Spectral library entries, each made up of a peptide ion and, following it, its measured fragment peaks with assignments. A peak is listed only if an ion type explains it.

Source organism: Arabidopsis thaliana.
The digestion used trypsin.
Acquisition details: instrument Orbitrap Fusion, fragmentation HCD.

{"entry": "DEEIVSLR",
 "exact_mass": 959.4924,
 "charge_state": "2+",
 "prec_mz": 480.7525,
 "data": [[86.096, 1000, "imm(L/I)"], [88.039, 79, "a1+"], [175.118, 251, "y1+"], [183.112, 107, "internal SL-H2O"], [201.124, 110, "internal SL"], [217.082, 608, "a2+"], [245.077, 597, "b2+"], [271.178, 93, "y2-NH3+"], [374.120, 312, "b3+"], [375.237, 362, "y3+"], [474.303, 694, "y4+"], [587.389, 524, "y5+"], [716.431, 630, "y6+"]]}
Estimated confidence: 99%

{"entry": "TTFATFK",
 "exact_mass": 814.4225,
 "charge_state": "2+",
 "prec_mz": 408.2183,
 "data": [[74.060, 341, "a1+"], [84.080, 185, "imm(K-NH3)"], [120.081, 826, "imm(F)"], [129.102, 296, "y1-H2O+"], [130.086, 1000, "y1-NH3+"], [147.113, 338, "y1+"], [175.108, 576, "a2+"], [203.102, 237, "b2+"], [294.181, 416, "y2+"], [395.228, 277, "y3+"], [466.263, 327, "y4+"], [613.331, 440, "y5+"], [714.378, 111, "y6+"]]}
Estimated confidence: 99%

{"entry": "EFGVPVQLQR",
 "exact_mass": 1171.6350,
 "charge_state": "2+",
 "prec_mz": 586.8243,
 "data": [[84.044, 33, "imm(E-H2O)"], [86.096, 67, "imm(L/I)"], [102.055, 29, "a1+"], [120.081, 57, "imm(F)"], [175.118, 70, "y1+"], [249.123, 218, "a2+"], [259.107, 347, "b2-H2O+"], [277.118, 102, "b2+"], [303.176, 29, "y2+"], [316.129, 98, "b3-H2O+"], [325.188, 48, "internal PVQ"], [334.139, 190, "b3+"], [370.724, 102, "y6++"], [416.263, 43, "y3+"], [544.321, 82, "y4+"], [643.390, 38, "y5+"], [740.439, 1000, "y6+"], [896.532, 68, "y8+"]]}
Estimated confidence: 99%

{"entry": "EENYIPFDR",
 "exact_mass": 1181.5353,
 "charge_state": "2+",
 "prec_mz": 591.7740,
 "data": [[86.096, 96, "imm(L/I)"], [102.055, 44, "a1+"], [120.080, 52, "imm(F)"], [136.075, 173, "imm(Y)"], [175.119, 239, "y1+"], [231.097, 142, "a2+"], [241.082, 187, "b2-H2O+"], [250.120, 107, "internal NY-CO"], [259.092, 77, "b2+"], [278.112, 49, "internal NY"], [355.125, 400, "b3-H2O+"], [373.136, 114, "b3+"], [517.242, 72, "y4-NH3+"], [534.268, 1000, "y4+"], [647.355, 140, "y5+"]]}
Estimated confidence: 98%

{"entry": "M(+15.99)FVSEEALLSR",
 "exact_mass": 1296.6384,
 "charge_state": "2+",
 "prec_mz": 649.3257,
 "data": [[120.080, 20, "imm(F)"], [175.118, 58, "y1+"], [231.112, 74, "b2-CH4SO+"], [262.150, 66, "y2+"], [267.115, 411, "a2+"], [295.110, 273, "b2+"], [330.182, 137, "b3-CH4SO+"], [366.182, 36, "a3+"], [375.234, 52, "y3+"], [394.178, 388, "b3+"], [488.319, 60, "y4+"], [559.354, 126, "y5+"], [617.327, 119, "precursor-CH4SO++"], [640.811, 47, "precursor-NH3++"], [688.396, 185, "y6+"], [817.439, 181, "y7+"], [886.459, 47, "y8-H2O+"], [904.471, 1000, "y8+"], [1003.539, 462, "y9+"], [1150.608, 66, "y10+"]]}
Estimated confidence: 99%

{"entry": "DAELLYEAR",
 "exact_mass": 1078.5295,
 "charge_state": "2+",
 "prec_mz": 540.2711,
 "data": [[84.044, 61, "imm(E-H2O)"], [86.096, 328, "imm(L/I)"], [102.055, 156, "imm(E)"], [136.076, 168, "imm(Y)"], [158.092, 44, "y1-NH3+"], [159.076, 496, "a2+"], [175.119, 129, "y1+"], [187.071, 614, "b2+"], [201.087, 65, "internal AE"], [215.139, 123, "internal EL-CO"], [225.124, 30, "internal EL-H2O"], [229.130, 36, "y2-NH3+"], [243.134, 80, "internal EL"], [246.156, 370, "y2+"], [265.118, 107, "internal YE-CO"], [288.119, 32, "a3+"], [293.113, 87, "internal YE"], [298.102, 29, "b3-H2O+"], [314.170, 30, "internal AEL"], [316.114, 691, "b3+"], [375.200, 181, "y3+"], [411.184, 34, "b4-H2O+"], [429.198, 163, "b4+"], [521.232, 35, "y4-NH3+"], [538.261, 837, "y4+"], [651.344, 1000, "y5+"], [764.427, 600, "y6+"], [875.456, 69, "y7-H2O+"], [893.468, 279, "y7+"]]}
Estimated confidence: 99%